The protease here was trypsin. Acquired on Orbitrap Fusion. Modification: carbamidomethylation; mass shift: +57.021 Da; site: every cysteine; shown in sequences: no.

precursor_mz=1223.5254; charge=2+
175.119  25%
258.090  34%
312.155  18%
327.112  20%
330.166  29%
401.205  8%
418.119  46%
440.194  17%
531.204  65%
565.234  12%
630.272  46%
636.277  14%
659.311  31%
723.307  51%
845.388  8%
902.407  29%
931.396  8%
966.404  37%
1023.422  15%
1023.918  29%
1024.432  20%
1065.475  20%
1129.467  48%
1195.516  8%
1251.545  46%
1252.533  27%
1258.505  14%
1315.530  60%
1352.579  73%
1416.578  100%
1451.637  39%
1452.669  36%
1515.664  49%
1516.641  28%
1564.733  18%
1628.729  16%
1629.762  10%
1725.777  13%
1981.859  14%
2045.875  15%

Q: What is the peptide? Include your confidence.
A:
* LTDAPCCLVTGEYGWSANM[+15.9949]ER | almost certain, 99%

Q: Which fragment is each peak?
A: 175.12 = y1; 258.09 = int(PC); 312.16 = b3-H2O; 330.17 = b3; 401.21 = b4; 418.12 = int(PCC); 531.20 = int(PCCL); 565.23 = y4; 630.27 = int(PCCLV); 636.28 = y5; 659.31 = y6-CH4SO; 723.31 = y6; 845.39 = y7-CH4SO; 902.41 = y8-CH4SO; 931.40 = b8; 966.40 = y8; 1023.42 = y17++; 1023.92 = y17++ isotope; 1065.48 = y9-CH4SO; 1129.47 = y9; 1258.51 = y10; 1315.53 = y11; 1352.58 = y12-CH4SO; 1416.58 = y12; 1515.66 = y13; 1564.73 = y14-CH4SO; 1628.73 = y14; 2045.88 = y17

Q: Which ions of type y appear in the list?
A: y1, y4, y5, y6, y8, y9, y10, y11, y12, y13, y14 and y17.

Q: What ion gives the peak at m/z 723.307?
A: That's y6 at m/z 723.307, in other words the last 6 residues (SANMER), charge 1+.